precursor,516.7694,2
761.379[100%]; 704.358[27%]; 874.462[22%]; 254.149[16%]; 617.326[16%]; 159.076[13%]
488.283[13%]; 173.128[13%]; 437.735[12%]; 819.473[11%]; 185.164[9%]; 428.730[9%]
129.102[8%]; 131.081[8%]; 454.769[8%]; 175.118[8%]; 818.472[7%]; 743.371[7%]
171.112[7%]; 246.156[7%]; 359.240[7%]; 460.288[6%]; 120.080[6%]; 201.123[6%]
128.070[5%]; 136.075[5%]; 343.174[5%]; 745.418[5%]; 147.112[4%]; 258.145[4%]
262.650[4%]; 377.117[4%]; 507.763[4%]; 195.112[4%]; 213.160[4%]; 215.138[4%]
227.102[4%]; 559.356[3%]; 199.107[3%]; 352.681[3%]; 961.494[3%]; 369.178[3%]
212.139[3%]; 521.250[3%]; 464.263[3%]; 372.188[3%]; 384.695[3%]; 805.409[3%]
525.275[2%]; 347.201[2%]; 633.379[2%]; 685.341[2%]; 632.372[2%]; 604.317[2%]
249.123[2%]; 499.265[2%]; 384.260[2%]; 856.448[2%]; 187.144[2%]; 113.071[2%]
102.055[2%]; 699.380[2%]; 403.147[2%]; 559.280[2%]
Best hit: ASLGSEEIAR 99%
Modified residues: none; Cleavages seen: 9 of 9; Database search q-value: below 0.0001; Residues whose order the peaks leave open: none
Ions assigned: E immonium (102.06), a2 (131.08), b2 (159.08), internal LG (171.11), internal SL-CO (173.13), y1 (175.12), internal SL (201.12), y2 (246.16), b3-H2O (254.15), internal SLG (258.15), y6++ (352.68), y3 (359.24), y7-H2O++ (372.19), internal GSEE (403.15), y8-H2O++ (428.73), y8++ (437.74), y4 (488.28), precursor-H2O++ (507.76), y5 (617.33), y6 (704.36), y7-H2O (743.37), y7 (761.38), y8-H2O (856.45), y8 (874.46), y9 (961.49)

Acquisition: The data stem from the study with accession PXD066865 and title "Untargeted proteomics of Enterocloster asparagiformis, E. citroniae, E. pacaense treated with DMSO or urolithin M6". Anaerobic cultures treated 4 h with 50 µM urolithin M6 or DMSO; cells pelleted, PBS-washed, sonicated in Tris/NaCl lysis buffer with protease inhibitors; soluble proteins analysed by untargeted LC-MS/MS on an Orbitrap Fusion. The sample: material: cell lysate; treatment: vehicle (DMSO); time: 4 h. Proteolysis was carried out with trypsin. The mass spectrometer used for acquisition was Orbitrap Fusion.